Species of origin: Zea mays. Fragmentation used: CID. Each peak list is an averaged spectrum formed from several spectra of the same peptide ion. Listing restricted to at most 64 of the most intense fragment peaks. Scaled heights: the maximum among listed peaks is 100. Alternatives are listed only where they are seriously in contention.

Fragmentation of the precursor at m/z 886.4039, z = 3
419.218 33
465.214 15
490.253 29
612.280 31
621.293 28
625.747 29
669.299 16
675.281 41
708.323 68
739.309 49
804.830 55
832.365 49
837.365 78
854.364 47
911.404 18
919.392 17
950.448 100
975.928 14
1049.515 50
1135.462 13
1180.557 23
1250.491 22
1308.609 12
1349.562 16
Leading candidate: HQQAFGYSSEDVQMVIESMASQGK (99%)
Matched intensity: 96%
Taxon: Zea mays
Stretches of unproven order: H1-A4, S9-E10, S21-K24
Explained peaks: y4+ 419.218, b4+ 465.214, y5+ 490.253, b5+ 612.280, y6+ 621.293, b11++ 625.747, b6+ 669.299, b12++ 675.281, y7+ 708.323, b13++ 739.309, b14++ 804.830, b7+ 832.365, y8+ 837.365, b15++ 854.364, b8+ 919.392, y9+ 950.448, y10+ 1049.515, b10+ 1135.462, y11+ 1180.557, b11+ 1250.491, y12+ 1308.609, b12+ 1349.562